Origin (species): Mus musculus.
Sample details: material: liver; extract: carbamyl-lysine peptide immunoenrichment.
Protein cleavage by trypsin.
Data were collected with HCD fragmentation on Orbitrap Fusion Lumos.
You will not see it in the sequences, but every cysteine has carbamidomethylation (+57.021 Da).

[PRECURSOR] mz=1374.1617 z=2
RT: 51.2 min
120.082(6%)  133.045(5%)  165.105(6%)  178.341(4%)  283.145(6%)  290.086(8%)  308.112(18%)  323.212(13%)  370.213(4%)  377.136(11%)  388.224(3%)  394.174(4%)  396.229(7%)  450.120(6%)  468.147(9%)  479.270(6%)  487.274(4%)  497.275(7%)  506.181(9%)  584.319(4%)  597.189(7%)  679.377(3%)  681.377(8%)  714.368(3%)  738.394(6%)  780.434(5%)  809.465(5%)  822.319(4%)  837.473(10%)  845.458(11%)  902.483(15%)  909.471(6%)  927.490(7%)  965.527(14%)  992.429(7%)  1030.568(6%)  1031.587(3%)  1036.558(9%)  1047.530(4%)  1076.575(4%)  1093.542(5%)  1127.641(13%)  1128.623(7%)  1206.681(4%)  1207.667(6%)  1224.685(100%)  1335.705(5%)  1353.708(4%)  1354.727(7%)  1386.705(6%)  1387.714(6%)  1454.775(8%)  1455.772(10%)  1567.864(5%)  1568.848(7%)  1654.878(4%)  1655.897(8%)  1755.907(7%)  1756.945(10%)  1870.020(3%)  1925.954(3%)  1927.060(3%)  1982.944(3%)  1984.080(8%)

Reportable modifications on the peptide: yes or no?
The answer is no.

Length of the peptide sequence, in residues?
Number of residues: 27.

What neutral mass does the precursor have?
Computed: 2746.309 Da. Method: (m/z − 1.00728) × 2.

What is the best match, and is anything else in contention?
FCCEPAGGLTSLTEPPKGPGFGVQAGL
Est. probability: 0.99
Not ruled out: none found

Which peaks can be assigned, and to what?
Imm-F 120.082 | Imm-C(cam) 133.045 | internal PAGG 283.145 | internal CE 290.086 | b2 308.112 | internal PPK 323.212 | y4-H2O 370.213 | y4 388.224 | internal PAGGL 396.229 | b3-H2O 450.120 | b3 468.147 | internal PAGGLT 497.275 | b4 597.189 | y9 845.458 | y10 902.483 | y11 1030.568 | y12 1127.641 | y13-NH3 1207.667 | y13 1224.685 | y14-H2O 1335.705 | y14 1353.708 | y15 1454.775 | y15 13C 1455.772 | y16 1567.864 | y17 1654.878 | y18 1755.907 | b19-NH3 1982.944

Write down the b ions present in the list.
b2, b3 and b4.